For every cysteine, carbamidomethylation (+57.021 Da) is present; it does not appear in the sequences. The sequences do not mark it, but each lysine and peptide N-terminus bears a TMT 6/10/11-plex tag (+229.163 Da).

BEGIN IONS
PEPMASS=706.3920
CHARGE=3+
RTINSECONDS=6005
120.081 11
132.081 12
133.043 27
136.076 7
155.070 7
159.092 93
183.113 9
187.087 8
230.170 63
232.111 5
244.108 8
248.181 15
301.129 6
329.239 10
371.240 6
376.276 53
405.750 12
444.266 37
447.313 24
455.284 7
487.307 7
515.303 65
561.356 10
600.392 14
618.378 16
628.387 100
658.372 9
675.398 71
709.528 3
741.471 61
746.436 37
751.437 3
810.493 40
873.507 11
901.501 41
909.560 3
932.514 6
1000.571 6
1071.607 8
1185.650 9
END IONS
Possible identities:
1. VDAILCVAGGWAGGNAK (confidence 0.99)
Calculated mass: 2116.1505 Da
Error: +1.7 ppm
Intensity explained: 84%
Cleavages seen: 15 of 16
Taxon: Mus musculus
Marked peaks:
| m/z | ion |
|---|---|
| 133.043 | immonium C(cam) |
| 159.092 | immonium W |
| 230.170 | intact tag |
| 244.108 | int(GW) |
| 301.129 | int(GGW) |
| 329.239 | b1 |
| 376.276 | y1 |
| 444.266 | b2 |
| 447.313 | y2 |
| 487.307 | a3 |
| 515.303 | b3 |
| 561.356 | y3 |
| 600.392 | a4 |
| 618.378 | y4 |
| 628.387 | b4 |
| 658.372 | y5-NH3 |
| 675.398 | y5 |
| 741.471 | b5 |
| 746.436 | y6 |
| 873.507 | a6 |
| 901.501 | b6 |
| 932.514 | y7 |
| 1000.571 | b7 |
| 1071.607 | b8 |
| 1185.650 | b10 |

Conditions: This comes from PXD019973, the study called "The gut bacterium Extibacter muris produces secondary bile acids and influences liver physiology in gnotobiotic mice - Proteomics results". organism=Mus musculus. Sample conditions: material: liver. The protease here was trypsin. Instrument = Q Exactive HF.